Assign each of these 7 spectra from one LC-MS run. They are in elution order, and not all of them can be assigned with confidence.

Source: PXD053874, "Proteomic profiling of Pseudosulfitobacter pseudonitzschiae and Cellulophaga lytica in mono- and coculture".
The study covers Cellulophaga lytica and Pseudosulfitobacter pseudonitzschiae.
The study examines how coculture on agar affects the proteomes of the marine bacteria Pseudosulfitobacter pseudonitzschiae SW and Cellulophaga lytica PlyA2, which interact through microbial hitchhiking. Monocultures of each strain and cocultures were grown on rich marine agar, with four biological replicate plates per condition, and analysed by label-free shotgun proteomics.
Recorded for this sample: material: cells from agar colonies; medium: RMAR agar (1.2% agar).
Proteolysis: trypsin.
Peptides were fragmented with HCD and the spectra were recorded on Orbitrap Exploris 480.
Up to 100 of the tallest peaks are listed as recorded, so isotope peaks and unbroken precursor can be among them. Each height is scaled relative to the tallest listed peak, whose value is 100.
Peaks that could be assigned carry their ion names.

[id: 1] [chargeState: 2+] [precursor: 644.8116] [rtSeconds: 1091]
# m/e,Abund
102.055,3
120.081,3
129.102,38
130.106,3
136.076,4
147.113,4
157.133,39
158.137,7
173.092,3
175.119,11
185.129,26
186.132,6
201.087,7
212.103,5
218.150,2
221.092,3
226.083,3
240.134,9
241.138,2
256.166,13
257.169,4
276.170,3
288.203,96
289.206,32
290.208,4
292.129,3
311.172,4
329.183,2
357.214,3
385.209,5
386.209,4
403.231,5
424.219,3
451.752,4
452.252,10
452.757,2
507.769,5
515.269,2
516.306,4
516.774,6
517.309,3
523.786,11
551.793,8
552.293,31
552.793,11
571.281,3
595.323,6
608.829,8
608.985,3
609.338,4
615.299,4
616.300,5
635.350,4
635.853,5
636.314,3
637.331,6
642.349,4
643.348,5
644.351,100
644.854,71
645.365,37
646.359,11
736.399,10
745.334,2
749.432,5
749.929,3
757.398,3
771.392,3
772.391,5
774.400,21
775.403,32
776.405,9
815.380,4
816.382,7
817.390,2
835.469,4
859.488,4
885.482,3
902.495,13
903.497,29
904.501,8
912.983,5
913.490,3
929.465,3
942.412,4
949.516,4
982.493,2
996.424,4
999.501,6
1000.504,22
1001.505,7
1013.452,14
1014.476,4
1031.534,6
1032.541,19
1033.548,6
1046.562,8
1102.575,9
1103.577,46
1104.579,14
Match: no peptide assigned
Seems to contain ions of: AIAEKEEIDIR (2+), giving y1 175.119, b2 185.129, b3 256.166, y2 288.203, b4 385.209, y3 403.231, b6 642.349, b7 771.392, y6 774.400, y7 902.495, b9 999.501, y8 1031.534, y9 1102.575

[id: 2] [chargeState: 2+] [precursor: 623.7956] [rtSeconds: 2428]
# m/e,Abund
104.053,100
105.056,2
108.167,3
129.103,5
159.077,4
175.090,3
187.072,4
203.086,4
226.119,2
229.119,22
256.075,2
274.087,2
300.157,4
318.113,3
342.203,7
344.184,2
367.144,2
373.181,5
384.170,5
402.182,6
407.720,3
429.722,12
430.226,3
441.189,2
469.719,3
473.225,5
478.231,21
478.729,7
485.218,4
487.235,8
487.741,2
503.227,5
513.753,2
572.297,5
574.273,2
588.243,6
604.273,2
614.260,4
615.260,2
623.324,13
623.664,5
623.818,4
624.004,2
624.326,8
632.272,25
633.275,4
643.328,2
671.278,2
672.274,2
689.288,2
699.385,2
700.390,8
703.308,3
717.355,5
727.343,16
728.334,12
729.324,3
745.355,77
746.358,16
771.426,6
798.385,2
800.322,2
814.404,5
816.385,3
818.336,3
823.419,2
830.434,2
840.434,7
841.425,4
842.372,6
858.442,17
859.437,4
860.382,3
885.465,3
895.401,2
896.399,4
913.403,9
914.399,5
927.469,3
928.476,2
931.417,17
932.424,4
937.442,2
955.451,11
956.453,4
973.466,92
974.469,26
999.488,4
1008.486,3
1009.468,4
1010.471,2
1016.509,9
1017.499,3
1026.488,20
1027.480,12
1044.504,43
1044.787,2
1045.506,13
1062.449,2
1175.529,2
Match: no peptide assigned

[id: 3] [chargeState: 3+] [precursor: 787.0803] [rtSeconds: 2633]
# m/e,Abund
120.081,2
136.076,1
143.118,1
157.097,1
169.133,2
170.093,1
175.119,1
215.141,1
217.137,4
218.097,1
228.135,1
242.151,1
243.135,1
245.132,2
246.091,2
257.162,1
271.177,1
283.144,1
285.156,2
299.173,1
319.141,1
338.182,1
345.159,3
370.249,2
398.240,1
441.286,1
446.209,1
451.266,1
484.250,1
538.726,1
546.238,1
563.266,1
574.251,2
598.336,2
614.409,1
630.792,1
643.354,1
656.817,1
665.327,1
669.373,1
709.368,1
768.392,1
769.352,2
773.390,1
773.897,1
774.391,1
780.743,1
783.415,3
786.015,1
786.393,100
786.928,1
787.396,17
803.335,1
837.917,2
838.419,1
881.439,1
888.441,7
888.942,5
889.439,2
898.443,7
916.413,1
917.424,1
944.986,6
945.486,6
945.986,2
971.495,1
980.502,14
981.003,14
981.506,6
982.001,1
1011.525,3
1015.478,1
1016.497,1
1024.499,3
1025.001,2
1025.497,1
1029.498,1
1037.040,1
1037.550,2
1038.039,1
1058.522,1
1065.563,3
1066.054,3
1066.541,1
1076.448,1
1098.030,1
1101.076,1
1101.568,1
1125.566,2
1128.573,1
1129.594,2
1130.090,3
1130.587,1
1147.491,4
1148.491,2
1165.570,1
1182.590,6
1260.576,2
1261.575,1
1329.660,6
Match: unassigned

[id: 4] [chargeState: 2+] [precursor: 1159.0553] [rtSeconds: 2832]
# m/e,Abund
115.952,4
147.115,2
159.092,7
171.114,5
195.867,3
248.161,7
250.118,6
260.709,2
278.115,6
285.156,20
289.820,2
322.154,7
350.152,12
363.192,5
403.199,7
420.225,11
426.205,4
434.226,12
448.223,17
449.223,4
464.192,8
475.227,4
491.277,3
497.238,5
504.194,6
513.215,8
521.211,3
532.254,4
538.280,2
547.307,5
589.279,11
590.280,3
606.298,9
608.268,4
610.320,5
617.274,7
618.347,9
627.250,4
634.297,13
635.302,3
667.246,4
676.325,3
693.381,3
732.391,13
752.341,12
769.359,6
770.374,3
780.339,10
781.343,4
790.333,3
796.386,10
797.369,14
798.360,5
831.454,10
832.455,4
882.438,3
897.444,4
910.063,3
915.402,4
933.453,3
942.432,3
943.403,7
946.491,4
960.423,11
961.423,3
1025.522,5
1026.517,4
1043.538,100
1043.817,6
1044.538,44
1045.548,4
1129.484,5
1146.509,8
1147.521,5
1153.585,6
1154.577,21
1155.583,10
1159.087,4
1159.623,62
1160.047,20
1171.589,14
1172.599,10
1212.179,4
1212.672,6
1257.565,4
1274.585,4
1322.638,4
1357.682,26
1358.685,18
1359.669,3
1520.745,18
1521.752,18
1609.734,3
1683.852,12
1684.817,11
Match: unassigned

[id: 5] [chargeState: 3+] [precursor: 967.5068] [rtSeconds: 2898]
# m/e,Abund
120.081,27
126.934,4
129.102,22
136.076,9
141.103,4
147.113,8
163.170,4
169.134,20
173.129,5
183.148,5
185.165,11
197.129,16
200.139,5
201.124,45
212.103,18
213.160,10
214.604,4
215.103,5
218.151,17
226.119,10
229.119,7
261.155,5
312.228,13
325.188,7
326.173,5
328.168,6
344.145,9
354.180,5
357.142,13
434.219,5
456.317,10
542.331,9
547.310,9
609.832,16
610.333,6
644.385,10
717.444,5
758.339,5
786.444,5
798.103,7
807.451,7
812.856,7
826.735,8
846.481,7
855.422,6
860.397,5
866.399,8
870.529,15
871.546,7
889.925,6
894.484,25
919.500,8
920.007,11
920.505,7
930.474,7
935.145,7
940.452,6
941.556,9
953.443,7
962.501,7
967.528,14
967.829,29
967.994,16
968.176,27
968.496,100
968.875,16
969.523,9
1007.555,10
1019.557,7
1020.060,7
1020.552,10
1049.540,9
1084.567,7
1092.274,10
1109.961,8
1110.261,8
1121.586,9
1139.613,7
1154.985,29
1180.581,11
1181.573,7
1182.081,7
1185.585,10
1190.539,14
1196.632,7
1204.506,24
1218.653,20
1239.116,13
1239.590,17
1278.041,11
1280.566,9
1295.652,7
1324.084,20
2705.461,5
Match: no confident match

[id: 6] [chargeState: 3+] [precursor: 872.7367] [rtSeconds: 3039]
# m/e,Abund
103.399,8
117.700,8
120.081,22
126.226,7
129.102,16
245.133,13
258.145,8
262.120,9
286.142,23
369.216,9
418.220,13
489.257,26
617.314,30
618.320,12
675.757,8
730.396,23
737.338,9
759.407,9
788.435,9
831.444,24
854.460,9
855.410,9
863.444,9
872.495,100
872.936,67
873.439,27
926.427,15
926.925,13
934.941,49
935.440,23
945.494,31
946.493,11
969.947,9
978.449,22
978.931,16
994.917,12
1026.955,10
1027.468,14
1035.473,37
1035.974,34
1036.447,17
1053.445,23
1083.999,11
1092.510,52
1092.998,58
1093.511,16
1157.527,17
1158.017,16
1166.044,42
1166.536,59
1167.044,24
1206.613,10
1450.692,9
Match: no confident match

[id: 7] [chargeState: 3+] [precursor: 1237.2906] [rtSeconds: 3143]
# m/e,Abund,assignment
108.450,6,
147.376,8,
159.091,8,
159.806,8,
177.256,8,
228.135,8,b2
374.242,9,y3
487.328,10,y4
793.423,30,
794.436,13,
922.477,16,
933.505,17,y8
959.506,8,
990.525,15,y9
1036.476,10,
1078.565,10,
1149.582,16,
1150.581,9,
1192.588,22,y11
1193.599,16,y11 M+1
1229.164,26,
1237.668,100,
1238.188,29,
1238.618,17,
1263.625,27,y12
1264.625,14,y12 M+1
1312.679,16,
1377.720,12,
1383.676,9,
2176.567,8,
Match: LNKPVLMLTDADYIENGMSDLLADSGPAYDINIK
P(correct): 60%
Other contenders: another sequence or form - 40%